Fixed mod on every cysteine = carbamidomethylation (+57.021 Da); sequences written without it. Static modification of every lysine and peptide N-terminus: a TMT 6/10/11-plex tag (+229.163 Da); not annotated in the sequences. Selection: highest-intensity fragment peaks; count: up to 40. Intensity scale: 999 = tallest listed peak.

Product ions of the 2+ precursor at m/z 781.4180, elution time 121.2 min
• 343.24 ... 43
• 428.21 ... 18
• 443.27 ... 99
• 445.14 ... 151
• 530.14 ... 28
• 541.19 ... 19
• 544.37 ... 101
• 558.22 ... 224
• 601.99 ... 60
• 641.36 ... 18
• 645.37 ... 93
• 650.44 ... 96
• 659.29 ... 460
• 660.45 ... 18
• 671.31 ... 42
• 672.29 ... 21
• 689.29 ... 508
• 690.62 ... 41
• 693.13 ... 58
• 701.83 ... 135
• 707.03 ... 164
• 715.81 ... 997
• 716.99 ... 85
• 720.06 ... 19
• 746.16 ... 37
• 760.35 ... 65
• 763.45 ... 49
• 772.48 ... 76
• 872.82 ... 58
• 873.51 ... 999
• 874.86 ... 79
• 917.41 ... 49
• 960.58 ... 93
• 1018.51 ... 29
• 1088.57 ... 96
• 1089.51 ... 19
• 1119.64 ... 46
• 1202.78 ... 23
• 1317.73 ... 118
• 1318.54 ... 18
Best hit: NVTTDISQNDIL (confidence 0.99)
Mods: only the fixed ones
Formula: C63[13C]4H113N16[15N]O25
Precursor error: +1.0 ppm
Cleavages seen: 9 of 11
Observed mass: 1560.821 Da
Order not shown by the fragments: N1-V2
Matched peaks: 343.24 = y3-NH3+ | 443.27 = b2+ | 544.37 = b3+ | 645.37 = b4+ | 671.31 = y6-H2O+ | 689.29 = y6+ | 760.35 = b5+ | 772.48 = precursor-H2O++ | 873.51 = b6+ | 917.41 = y8+ | 960.58 = b7+ | 1018.51 = y9+ | 1088.57 = b8+ | 1089.51 = b8+ M+1 | 1119.64 = y10+ | 1202.78 = b9+ | 1317.73 = b10+ | 1318.54 = b10+ M+1

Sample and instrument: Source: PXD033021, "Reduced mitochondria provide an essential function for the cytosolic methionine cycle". Species of origin: Paratrimastix pyriformis. Sample details: material: cells; tmt channels: differential centrifugation subcellular fractions (LOPIT). Digested with trypsin. Which instrument and fragmentation? Orbitrap Fusion and CID. Expect fragment mass errors of up to 0.5 m/z.